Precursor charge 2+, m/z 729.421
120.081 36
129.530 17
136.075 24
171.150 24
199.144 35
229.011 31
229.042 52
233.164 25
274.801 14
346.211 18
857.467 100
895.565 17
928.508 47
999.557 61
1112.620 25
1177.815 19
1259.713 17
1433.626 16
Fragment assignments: 857.467 is y7; 928.508 is y8 +A; 999.557 is y9 +A; 1112.620 is y10 +I; 1259.713 is y11 +F; 199.144 is b2 +VV; 346.211 is b3 +F; 171.150 is a2; 120.081 is imm(F)
Assignment: VVFIAAPELETLR [very likely]
Formula: C68H112N16O19
Calculated monoisotopic mass: 1456.8290 Da
Cleavages seen: 5 of 12
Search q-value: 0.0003
Protein's organism: Homo sapiens
Measured neutral mass: 1456.827 Da

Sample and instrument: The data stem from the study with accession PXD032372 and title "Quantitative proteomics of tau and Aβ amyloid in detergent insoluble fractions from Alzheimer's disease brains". Sample: Homo sapiens. The sample: material: frontal cortex; clinical group: Alzheimer's disease. Peptides were generated by digestion with trypsin. Fragmentation: HCD; instrument: Orbitrap Eclipse.